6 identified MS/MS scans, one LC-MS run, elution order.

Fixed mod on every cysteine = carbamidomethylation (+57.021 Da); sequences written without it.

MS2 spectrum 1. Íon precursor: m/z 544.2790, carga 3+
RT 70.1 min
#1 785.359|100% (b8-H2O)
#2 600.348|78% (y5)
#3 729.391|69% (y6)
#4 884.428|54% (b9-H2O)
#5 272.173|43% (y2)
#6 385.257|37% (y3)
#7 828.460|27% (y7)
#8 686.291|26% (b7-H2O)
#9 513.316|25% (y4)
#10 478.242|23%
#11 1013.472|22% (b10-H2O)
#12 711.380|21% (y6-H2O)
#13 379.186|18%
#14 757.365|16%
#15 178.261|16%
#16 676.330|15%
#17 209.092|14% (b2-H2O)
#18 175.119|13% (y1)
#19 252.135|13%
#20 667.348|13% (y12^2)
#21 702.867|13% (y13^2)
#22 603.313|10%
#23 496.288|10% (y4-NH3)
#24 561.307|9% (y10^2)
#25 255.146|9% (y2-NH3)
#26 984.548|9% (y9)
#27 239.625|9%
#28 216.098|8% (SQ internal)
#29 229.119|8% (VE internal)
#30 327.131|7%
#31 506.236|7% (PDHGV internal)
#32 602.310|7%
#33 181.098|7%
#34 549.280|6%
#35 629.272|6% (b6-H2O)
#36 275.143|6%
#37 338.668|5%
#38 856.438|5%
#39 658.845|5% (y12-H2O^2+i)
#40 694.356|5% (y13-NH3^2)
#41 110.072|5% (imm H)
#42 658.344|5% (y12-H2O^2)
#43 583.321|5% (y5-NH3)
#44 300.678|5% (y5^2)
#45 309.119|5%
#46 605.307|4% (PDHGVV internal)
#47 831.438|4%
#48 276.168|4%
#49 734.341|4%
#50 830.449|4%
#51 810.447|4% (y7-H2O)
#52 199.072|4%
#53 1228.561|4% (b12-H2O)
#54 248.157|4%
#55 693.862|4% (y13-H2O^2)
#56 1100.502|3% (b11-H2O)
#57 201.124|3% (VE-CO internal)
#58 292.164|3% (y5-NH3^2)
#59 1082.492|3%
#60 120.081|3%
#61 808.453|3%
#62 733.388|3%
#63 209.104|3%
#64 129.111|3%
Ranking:
- EPAPDHGVVESQLPR [confident]
Elemental formula: C70H111N21O24
Bonds covered: 11 of 14
Source protein: Sensor protein FixL (fixL, Q2JYD8)
Residues: 487-501
Protein's organism: Rhizobium etli

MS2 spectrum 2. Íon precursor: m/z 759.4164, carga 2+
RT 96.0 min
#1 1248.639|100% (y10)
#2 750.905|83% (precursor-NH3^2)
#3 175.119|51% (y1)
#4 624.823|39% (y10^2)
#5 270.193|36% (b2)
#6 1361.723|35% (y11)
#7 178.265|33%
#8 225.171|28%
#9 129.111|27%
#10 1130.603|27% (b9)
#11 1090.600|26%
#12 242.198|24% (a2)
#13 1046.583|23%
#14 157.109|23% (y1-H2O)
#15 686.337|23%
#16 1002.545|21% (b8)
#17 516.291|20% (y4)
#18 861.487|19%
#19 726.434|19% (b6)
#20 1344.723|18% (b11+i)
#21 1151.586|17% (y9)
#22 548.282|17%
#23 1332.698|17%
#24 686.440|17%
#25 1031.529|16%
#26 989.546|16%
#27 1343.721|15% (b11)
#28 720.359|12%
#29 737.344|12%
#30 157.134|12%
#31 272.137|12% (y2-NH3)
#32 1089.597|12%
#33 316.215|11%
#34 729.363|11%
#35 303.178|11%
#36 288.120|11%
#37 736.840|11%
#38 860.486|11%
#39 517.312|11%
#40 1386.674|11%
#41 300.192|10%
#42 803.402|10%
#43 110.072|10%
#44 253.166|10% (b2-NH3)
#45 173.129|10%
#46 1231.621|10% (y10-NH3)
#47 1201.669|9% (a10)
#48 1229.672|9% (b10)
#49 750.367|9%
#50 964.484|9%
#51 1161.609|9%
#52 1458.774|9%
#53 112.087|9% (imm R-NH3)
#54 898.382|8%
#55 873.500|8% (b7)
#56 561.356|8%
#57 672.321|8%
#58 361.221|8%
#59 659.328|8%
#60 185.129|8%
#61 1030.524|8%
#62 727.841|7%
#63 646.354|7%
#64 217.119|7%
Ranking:
- RLPPYVFEQVNR [confident]
Elemental formula: C70H108N20O18
Bonds covered: 9 of 11

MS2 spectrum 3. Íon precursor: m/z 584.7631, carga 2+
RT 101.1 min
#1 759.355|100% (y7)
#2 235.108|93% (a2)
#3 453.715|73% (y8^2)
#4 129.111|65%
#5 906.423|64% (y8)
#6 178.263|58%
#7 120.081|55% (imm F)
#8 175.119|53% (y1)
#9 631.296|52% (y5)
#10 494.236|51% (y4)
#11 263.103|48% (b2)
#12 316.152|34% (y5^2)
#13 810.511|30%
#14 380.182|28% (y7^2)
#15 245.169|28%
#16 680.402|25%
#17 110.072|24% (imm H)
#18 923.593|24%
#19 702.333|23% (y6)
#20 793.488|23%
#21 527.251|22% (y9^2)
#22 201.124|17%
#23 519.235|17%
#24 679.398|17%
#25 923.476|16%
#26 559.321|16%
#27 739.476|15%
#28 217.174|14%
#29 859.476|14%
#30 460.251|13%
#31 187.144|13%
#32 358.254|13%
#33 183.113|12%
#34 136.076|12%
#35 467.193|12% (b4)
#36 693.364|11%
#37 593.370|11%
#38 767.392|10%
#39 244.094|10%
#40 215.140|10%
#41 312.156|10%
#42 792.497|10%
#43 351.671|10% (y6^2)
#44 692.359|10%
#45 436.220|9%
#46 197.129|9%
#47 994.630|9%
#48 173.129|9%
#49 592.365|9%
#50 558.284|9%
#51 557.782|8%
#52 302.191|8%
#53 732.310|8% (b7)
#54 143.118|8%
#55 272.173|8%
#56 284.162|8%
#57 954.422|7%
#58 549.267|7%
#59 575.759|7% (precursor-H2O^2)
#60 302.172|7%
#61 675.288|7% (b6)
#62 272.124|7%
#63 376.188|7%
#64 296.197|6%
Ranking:
- DFFGAHGFDR [confident]
Elemental formula: C54H69N15O15
Bonds covered: 8 of 9
Source protein: 6-phosphogluconate dehydrogenase, decarboxylating (gnd, Q2K7E1)
Residues: 456-465
Protein's organism: Rhizobium etli

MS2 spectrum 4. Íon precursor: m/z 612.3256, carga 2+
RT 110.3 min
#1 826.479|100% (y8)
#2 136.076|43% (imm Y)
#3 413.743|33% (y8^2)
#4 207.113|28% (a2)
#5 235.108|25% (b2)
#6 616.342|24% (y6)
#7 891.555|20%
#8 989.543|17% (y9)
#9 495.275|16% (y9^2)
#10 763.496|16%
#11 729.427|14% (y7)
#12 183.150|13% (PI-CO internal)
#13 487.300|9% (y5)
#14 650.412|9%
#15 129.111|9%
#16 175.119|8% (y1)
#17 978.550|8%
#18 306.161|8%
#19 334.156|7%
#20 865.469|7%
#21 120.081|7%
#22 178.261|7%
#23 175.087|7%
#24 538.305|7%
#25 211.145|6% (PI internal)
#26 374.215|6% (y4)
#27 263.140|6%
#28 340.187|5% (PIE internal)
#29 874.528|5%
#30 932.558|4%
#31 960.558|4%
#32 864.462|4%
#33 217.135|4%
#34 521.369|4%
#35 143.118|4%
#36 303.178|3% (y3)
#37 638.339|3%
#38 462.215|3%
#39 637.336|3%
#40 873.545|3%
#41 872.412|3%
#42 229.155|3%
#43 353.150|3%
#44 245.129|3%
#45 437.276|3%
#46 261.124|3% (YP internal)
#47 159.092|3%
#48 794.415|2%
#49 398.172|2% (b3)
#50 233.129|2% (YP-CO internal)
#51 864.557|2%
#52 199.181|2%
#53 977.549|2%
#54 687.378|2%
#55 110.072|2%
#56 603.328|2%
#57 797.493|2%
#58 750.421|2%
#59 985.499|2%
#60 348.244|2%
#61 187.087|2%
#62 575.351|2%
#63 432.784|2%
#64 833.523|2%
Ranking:
- AYYPIEIAGAR [confident]
Elemental formula: C57H86N14O16
Bonds covered: 8 of 10
Source protein: Dehydrogenase protein (RHE_CH00359, Q2KDA5)
Residues: 293-303
Protein's organism: Rhizobium etli

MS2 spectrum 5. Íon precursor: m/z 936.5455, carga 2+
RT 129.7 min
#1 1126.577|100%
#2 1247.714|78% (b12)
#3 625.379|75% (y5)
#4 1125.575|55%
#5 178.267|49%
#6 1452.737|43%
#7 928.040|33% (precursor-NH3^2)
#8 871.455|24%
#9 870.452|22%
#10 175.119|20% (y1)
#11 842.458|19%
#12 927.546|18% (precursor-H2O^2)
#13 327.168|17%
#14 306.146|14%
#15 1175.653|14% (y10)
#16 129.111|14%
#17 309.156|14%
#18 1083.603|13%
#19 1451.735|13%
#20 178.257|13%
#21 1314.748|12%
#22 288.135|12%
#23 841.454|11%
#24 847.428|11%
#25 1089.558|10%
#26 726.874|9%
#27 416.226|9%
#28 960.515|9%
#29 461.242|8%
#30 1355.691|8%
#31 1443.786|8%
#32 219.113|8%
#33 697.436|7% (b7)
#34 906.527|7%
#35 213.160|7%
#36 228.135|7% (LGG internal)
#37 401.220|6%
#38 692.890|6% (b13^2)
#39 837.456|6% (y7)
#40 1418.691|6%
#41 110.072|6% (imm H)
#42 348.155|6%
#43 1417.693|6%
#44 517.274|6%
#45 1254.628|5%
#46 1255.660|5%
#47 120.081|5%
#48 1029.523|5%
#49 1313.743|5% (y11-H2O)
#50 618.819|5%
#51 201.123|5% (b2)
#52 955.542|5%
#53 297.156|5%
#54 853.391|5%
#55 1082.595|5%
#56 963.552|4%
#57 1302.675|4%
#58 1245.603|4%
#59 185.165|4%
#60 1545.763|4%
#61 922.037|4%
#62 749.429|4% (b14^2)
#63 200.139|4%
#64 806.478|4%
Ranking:
- SLLGGIRPQLPDHILSR [fairly confident]
Elemental formula: C83H142N26O23
Bonds covered: 7 of 16
Source protein: Methionine import ATP-binding protein MetN (metN, Q2K284)
Residues: 255-271
Protein's organism: Rhizobium etli

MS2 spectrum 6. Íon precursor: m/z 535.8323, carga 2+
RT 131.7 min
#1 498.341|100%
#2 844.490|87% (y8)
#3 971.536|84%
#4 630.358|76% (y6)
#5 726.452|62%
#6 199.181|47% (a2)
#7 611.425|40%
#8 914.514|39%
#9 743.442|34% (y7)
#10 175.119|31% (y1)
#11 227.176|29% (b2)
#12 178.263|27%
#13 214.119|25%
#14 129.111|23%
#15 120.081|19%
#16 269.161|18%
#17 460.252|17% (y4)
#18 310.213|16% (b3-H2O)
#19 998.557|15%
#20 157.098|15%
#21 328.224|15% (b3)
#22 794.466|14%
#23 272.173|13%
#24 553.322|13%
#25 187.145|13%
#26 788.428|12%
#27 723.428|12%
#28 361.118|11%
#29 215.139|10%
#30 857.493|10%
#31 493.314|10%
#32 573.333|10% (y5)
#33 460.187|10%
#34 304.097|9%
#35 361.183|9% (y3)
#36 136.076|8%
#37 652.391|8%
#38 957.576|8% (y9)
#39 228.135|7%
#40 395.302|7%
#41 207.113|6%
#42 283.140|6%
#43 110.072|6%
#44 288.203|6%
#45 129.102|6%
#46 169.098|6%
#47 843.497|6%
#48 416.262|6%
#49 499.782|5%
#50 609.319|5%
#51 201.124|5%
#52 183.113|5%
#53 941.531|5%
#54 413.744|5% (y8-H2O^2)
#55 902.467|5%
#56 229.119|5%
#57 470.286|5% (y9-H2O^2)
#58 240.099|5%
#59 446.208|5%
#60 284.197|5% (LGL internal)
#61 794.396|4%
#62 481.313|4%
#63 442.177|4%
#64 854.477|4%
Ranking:
- LLTLGLVADR [confident]
Elemental formula: C48H87N13O14
Bonds covered: 8 of 9
Source protein: Chemotaxis signal transduction protein (cheW3, Q2K4G3)
Residues: 90-99
Protein's organism: Rhizobium etli

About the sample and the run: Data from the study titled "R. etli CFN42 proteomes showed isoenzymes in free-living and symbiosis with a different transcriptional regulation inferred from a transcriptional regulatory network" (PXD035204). The specimen is from Rhizobium etli CFN 42. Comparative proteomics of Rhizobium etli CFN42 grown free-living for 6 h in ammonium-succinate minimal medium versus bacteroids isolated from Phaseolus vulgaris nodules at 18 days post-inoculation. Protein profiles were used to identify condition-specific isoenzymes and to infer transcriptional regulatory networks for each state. Sample conditions: strain: CFN42; material: free-living cells; setting: free-living culture; time: 6 h growth; medium: minimal medium with ammonium chloride and succinate. The digesting enzyme was trypsin. Note that the data were acquired on LTQ with HCD fragmentation.